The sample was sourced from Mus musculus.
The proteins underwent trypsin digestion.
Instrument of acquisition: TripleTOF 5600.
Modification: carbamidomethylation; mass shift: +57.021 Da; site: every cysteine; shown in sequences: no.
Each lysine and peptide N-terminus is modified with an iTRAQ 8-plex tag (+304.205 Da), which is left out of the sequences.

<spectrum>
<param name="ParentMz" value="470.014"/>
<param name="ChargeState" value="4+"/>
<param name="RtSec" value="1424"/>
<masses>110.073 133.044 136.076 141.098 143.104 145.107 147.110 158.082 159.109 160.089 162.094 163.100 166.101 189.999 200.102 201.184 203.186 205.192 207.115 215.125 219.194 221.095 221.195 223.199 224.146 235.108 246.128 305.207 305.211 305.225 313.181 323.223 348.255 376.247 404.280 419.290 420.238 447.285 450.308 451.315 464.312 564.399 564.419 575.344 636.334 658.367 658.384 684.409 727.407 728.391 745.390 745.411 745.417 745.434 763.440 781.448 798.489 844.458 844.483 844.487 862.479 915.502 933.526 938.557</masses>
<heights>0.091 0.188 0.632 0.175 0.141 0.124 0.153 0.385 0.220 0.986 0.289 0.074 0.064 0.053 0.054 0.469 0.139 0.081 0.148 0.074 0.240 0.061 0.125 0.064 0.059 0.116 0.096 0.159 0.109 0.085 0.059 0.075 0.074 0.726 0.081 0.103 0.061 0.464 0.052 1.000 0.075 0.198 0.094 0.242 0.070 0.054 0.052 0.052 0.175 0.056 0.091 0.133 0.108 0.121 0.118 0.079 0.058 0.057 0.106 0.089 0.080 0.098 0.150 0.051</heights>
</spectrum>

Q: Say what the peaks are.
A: {"133.044": "immonium C(cam)", "136.076": "immonium Y", "305.211": "cleaved tag", "348.255": "a1", "376.247": "b1", "419.290": "a2", "447.285": "b2", "451.315": "y1", "564.399": "y2", "575.344": "b3", "658.384": "b4-H2O", "745.417": "b5-H2O", "763.440": "y4-H2O", "781.448": "y4", "844.483": "b6-H2O", "862.479": "b6", "933.526": "b7"}

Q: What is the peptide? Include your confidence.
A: AAQTSVAYGCIK, 0.99

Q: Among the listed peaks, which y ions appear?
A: y1, y2 and y4.

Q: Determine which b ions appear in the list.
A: b1, b2, b3, b6 and b7.

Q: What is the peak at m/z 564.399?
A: The annotation at m/z 564.399 is y2, which stands for the last 2 residues (IK), charge 1+.

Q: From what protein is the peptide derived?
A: Arginine--tRNA ligase, cytoplasmic (Rars1, Q9D0I9), residues 493 to 504.